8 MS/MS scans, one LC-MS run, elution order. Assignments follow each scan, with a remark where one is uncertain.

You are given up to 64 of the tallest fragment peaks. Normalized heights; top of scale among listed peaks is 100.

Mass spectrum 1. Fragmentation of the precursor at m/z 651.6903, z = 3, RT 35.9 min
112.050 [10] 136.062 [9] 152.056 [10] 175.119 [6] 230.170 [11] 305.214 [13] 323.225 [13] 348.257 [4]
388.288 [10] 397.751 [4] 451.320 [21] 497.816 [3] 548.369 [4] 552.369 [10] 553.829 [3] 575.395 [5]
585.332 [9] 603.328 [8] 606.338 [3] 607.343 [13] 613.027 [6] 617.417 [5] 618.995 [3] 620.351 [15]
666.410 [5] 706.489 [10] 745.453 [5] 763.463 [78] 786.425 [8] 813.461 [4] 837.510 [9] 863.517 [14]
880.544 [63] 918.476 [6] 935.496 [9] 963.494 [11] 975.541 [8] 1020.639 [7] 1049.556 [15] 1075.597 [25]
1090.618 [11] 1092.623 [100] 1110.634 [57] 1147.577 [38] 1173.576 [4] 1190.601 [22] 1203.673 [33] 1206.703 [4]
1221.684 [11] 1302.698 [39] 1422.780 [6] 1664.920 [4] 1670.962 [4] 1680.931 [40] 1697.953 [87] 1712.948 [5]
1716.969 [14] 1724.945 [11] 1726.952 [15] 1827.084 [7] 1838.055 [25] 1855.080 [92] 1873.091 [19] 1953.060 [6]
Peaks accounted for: y1 = 451.320, y2 = 552.369, y3 = 666.410, y4 = 763.463, y6 = 975.541, b2 = 617.417, b7 = 1190.601, y4-H2O = 745.453, b4-NH3++ = 397.751, b5-H3PO4 = 880.544, b7-H3PO4 = 1092.623, b7-NH3 = 1173.576, prec = 1953.060, intact tag = 305.214
Peptide call: (+304.21)-RRPPS(+79.97)PDPNTK(+304.21)
Posterior probability: 0.99
Also possible: nothing close
Chemical formula: C69[13C]14H140N21[15N]4O26P
Mass error: +0.0 ppm
Protein match: Spectrin beta chain, non-erythrocytic 1 (Sptbn1, Q62261)
Species: Mus musculus
Order not fixed by the main ion series: R1-R2, P3-S5, P6-D7

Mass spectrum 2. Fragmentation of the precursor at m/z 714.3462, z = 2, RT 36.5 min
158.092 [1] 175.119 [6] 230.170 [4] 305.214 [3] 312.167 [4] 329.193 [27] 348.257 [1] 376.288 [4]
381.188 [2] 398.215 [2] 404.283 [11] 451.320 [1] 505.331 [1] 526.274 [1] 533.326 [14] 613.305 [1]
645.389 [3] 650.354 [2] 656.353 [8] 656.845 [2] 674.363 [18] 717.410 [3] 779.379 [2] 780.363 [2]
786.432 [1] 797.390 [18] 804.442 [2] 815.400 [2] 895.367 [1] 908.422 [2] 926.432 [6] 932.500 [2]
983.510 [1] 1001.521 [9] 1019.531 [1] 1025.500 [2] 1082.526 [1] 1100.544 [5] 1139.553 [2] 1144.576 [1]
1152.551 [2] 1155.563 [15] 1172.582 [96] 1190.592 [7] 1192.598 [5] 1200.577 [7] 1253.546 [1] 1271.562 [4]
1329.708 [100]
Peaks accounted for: y1 = 175.119, y3 = 329.193, y8 = 895.367, b1 = 404.283, b2 = 533.326, b4 = 717.410, b5 = 804.442, b6 = 932.500, y1-NH3 = 158.092, y3-NH3 = 312.167, y4-H3PO4 = 398.215, y5-H3PO4 = 526.274, y6-H3PO4 = 613.305, y8-H3PO4 = 797.390, y9-H3PO4 = 926.432, b5-H2O = 786.432, b7-H3PO4 = 1001.521, a1 = 376.288, a2 = 505.331, intact tag = 305.214
Peptide call: (+304.21)-VEPSSQS(+79.97)PGR
Posterior probability: 0.99
Also possible: nothing close
Chemical formula: C50[13C]7H96N15[15N]2O23P
Mass error: +0.0 ppm
Protein match: ELKS/Rab6-interacting/CAST family member 1 (Erc1, Q99MI1)
Species: Mus musculus
Order not fixed by the main ion series: P3-S4, P8-G9

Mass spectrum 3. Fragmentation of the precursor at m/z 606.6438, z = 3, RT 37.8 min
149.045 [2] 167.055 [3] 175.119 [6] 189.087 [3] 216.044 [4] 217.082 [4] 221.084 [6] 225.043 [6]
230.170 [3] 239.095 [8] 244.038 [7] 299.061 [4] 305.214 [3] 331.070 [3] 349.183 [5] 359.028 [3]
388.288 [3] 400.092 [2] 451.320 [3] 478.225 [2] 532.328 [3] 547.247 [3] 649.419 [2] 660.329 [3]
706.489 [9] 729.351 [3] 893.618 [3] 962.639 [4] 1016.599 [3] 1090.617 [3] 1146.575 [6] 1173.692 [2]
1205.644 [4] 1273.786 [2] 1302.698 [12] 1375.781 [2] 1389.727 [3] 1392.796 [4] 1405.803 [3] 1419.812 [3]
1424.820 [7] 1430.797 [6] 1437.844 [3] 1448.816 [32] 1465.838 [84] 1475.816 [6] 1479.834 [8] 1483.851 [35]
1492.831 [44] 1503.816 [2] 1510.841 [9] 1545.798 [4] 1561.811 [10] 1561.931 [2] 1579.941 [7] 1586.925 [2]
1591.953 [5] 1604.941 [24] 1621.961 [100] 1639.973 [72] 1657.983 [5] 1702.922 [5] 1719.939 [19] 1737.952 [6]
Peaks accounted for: y1 = 175.119, y3 = 349.183, y4 = 478.225, b2 = 893.618, b4 = 1173.692, y5-H3PO4 = 547.247, y6-H3PO4 = 660.329, b3-H3PO4 = 962.639, intact tag = 305.214
Peptide call: (+304.21)-K(+304.21)RS(+79.97)IS(+79.97)ESSR
Posterior probability: 0.90
Also possible: nothing close
Chemical formula: C57[13C]14H128N18[15N]4O28P2
Mass error: +0.1 ppm
Protein match: Pinin (Pnn, O35691)
Species: Mus musculus
Order not fixed by the main ion series: K1-R2, S3-I4

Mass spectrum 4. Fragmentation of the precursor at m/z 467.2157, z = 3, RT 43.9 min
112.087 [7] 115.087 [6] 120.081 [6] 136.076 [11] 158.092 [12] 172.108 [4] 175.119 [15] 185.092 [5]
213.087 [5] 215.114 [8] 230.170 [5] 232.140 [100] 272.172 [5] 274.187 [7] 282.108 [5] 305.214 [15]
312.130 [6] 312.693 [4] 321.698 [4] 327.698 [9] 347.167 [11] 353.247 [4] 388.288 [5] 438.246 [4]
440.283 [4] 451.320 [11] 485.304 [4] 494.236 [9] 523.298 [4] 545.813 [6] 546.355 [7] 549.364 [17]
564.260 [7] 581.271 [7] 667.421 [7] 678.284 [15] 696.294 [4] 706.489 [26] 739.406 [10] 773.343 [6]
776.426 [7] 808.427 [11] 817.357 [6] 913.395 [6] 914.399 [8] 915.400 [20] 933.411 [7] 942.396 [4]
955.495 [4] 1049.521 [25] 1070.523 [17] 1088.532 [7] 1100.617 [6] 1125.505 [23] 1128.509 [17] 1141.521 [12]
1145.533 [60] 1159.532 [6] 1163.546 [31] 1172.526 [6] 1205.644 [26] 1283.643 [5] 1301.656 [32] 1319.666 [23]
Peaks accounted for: y1 = 175.119, y2 = 232.140, y3 = 347.167, y4 = 494.236, b2++ = 312.693, b3 = 739.406, y1-NH3 = 158.092, y2-NH3 = 215.114, y6-H3PO4 = 678.284, b4-H3PO4 = 808.427, b5-H3PO4 = 955.495, b6-H3PO4 = 1070.523, a1 = 440.283, immonium R-NH3 = 112.087, immonium F = 120.081, immonium Y = 136.076, intact tag = 305.214
Peptide call: (+304.21)-YRDS(+79.97)FDGR
Posterior probability: 0.99
Also possible: nothing close
Chemical formula: C51[13C]7H88N15[15N]2O21P
Mass error: -0.1 ppm
Protein match: Nuclear receptor coactivator 5 (Ncoa5, Q91W39)
Species: Mus musculus
Order not fixed by the main ion series: Y1-R2

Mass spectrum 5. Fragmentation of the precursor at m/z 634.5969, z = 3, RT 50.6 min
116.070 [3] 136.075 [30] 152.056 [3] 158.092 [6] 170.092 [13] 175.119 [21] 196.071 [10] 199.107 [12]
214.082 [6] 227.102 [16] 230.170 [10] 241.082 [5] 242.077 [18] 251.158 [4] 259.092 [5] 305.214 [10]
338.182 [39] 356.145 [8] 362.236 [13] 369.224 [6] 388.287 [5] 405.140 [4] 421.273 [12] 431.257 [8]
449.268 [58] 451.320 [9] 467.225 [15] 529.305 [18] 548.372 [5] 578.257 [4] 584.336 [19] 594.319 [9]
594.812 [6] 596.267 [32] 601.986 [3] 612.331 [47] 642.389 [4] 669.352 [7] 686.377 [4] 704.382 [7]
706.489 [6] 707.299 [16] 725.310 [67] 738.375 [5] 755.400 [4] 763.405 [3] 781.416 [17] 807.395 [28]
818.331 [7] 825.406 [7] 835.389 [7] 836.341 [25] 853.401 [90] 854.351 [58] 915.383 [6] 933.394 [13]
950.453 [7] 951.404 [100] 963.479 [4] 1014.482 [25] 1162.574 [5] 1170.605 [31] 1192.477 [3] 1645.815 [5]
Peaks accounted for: y1 = 175.119, y2 = 338.182, y3 = 467.225, y4 = 596.267, y5 = 725.310, y6 = 854.351, y7 = 951.404, b1 = 362.236, b2 = 449.268, b3 = 612.331, b4 = 669.352, y1-NH3 = 158.092, y4-H2O = 578.257, y5-H2O = 707.299, y7-H2O = 933.394, y10-H3PO4 = 1192.477, b2-H2O = 431.257, b3-H2O = 594.319, b5-H3PO4 = 738.375, b6-H3PO4 = 853.401, b7-H3PO4 = 950.453, a2 = 421.273, a3 = 584.336, internal PE-CO = 199.107, internal PE = 227.102, internal EE-H2O = 241.082, internal EE = 259.092, internal PEE = 356.145, immonium Y = 136.075, intact tag = 305.214
Peptide call: (+304.21)-GSYGS(+79.97)DPEEEEYR
Posterior probability: 0.99
Also possible: nothing close
Chemical formula: C71[13C]7H114N17[15N]2O34P
Mass error: -0.0 ppm
Protein match: Tight junction protein 2 (Tjp2, Q9Z0U1)
Species: Mus musculus
Order not fixed by the main ion series: S5-D6

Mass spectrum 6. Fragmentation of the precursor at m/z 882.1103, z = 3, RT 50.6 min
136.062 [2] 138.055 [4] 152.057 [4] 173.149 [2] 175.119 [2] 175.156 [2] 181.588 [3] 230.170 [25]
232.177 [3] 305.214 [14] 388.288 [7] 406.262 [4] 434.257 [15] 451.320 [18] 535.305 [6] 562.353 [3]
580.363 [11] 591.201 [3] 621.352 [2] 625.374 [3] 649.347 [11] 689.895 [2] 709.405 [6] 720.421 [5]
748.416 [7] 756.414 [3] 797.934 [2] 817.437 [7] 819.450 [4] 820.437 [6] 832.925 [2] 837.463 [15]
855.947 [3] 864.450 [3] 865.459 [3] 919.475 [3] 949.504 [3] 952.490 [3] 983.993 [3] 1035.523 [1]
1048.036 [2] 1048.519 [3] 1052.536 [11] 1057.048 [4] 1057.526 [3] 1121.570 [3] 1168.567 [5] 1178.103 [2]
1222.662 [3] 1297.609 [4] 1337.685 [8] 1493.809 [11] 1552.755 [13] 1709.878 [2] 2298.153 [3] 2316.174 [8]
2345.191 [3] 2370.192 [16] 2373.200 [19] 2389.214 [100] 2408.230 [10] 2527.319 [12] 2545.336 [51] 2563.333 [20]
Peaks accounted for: y1 = 451.320, y2 = 580.363, y3 = 709.405, y4 = 837.463, y5 = 952.490, y7 = 1168.567, y8 = 1297.609, y9++ = 865.459, b1 = 434.257, b2 = 535.305, b3 = 649.347, b4 = 748.416, y2-H2O = 562.353, y4-H2O = 819.450, y4-NH3 = 820.437, y6-H2O = 1035.523, y11-H3PO4++ = 949.504, y13-H3PO4++ = 1057.048, b5-H3PO4 = 817.437, b6-H3PO4++ = 625.374, b7-H3PO4++ = 689.895, b8-H3PO4 = 1493.809, b9-H3PO4++ = 797.934, b10-H3PO4 = 1709.878, b11-H3PO4++ = 919.475, b12-H3PO4++ = 983.993, b13-H3PO4++ = 1048.519, a1 = 406.262, a3 = 621.352, a4 = 720.421, intact tag = 305.214
Peptide call: (+304.21)-ETNVS(+79.97)K(+304.21)EDTDQEEK(+304.21)
Posterior probability: 0.99
Also possible: nothing close
Chemical formula: C89[13C]21H182N21[15N]6O44P
Mass error: -0.3 ppm
Protein match: PC4 and SFRS1-interacting protein (Psip1, Q99JF8)
Species: Mus musculus
Order not fixed by the main ion series: D8-T9

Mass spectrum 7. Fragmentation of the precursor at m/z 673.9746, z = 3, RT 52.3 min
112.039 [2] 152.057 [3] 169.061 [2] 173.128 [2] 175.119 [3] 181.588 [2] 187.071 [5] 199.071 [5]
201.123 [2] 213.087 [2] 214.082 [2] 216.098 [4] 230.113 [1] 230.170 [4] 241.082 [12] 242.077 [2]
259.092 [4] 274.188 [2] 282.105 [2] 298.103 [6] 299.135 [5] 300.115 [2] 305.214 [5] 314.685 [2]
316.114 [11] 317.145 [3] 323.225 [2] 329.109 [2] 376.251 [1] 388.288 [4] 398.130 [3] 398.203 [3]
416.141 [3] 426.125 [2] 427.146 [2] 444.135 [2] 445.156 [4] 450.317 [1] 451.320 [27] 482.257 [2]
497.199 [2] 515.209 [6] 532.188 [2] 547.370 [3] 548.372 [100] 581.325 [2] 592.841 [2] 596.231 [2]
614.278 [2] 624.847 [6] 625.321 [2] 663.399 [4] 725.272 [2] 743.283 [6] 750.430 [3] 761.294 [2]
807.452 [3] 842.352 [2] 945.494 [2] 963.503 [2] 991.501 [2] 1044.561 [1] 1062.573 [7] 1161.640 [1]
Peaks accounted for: y1 = 451.320, y2 = 548.372, y3 = 663.399, y4 = 750.430, y5 = 807.452, b2 = 259.092, b3 = 316.114, b4 = 445.156, b5 = 532.188, b7 = 761.294, y7-H3PO4 = 963.503, y7-H3PO4++ = 482.257, y8-H3PO4 = 1062.573, y9-H3PO4 = 1161.640, y9-H3PO4++ = 581.325, b2-H2O = 241.082, b3-H2O = 298.103, b4-H2O = 427.146, b7-H2O = 743.283, b8-H2O = 842.352, internal EG-H2O = 169.061, internal TV-CO = 173.128, internal EG = 187.071, internal TV = 201.123, internal DP = 213.087, internal SQ = 216.098, internal QT = 230.113, internal SQT-H2O = 299.135, internal SQT = 317.145, intact tag = 305.214
Peptide call: (+42.01)-SEGESQTVVSS(+79.97)GSDPK(+304.21)
Posterior probability: 0.50
Also possible: (+42.01)-SEGESQTVVS(+79.97)SGSDPK(+304.21) [0.50]
Localization is not certain.
Protein match: Nuclear receptor-binding protein (Nrbp1, Q99J45)
Species: Mus musculus

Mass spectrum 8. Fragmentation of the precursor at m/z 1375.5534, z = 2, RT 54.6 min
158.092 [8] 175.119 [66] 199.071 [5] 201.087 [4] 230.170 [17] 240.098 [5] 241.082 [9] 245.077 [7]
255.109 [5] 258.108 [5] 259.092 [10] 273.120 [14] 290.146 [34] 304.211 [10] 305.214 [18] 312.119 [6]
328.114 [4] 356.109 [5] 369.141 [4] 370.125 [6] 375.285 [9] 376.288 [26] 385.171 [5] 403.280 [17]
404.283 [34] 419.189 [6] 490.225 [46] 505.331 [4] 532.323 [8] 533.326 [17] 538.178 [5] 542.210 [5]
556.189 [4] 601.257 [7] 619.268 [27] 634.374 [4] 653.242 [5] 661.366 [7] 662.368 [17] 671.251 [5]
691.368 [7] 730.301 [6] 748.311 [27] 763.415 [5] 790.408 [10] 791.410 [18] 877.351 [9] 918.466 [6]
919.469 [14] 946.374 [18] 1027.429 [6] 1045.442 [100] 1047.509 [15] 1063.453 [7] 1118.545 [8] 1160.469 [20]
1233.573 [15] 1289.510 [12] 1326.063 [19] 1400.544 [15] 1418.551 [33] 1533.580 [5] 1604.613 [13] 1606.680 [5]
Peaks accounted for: y1 = 175.119, y2 = 290.146, y3 = 419.189, y4 = 490.225, y5 = 619.268, y6 = 748.311, y7 = 877.351, b1 = 404.283, b2 = 533.326, b3 = 662.368, b4 = 791.410, b5 = 919.469, y1-NH3 = 158.092, y2-NH3 = 273.120, y5-H2O = 601.257, y6-H2O = 730.301, y8-H3PO4 = 946.374, y9-H3PO4 = 1045.442, y10-H3PO4 = 1160.469, y11-H3PO4 = 1289.510, y12-H3PO4 = 1418.551, y13-H3PO4 = 1533.580, y14-H3PO4 = 1604.613, a1 = 376.288, a2 = 505.331, a3 = 634.374, a4 = 763.415, internal EA = 201.087, internal EQ-H2O = 240.098, internal EE-H2O = 241.082, internal DE = 245.077, internal EQ = 258.108, internal EE = 259.092, intact tag = 305.214
Peptide call: (+304.21)-VEEEQEADEEDVS(+79.97)EEEAEDR
Posterior probability: 0.99
Also possible: nothing close
Chemical formula: C100[13C]7H166N25[15N]2O55P
Mass error: -0.5 ppm
Protein match: Thioredoxin-related transmembrane protein 1 (Tmx1, Q8VBT0)
Species: Mus musculus
Order not fixed by the main ion series: E6-S13

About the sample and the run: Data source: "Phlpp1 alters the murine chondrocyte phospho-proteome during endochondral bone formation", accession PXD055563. The sample comes from Mus musculus. Conditions of this sample: material: chondrocytes; extract: phosphopeptide enriched (Fe-NTA); fraction: 10. Enzyme used for proteolysis: trypsin. Instrument: Orbitrap Fusion Lumos.